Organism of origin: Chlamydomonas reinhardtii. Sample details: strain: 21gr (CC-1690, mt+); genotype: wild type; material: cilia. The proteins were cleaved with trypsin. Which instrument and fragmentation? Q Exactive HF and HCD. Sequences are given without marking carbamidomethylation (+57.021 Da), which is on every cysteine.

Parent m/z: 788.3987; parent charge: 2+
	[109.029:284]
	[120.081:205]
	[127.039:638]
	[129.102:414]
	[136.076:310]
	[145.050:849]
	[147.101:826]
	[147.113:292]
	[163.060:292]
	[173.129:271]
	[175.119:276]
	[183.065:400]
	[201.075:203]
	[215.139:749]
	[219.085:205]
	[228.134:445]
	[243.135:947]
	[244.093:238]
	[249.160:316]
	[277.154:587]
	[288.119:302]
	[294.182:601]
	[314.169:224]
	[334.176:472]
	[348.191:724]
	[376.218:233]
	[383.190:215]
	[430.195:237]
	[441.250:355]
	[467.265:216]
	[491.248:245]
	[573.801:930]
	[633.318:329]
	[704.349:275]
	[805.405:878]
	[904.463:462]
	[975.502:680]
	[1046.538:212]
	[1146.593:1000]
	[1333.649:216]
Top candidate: LEADTAAVTAAADAASK [confident, 99%]
Mods: none; Formula: C65H110N18O27; Calculated monoisotopic mass: 1574.7788 Da; Error: +2.6 ppm; Neutral mass: 1574.783 Da; Order not fixed by the main ion series: L1-E2, D4-T5, A14-S16
Labelled peaks: 129.102 is y1-H2O, 147.113 is y1, 215.139 is a2, 243.135 is b2, 288.119 is ADT internal, 314.169 is b3, 376.218 is y4, 491.248 is y5, 633.318 is y7, 704.349 is y8, 805.405 is y9, 904.463 is y10, 975.502 is y11, 1046.538 is y12, 1333.649 is y15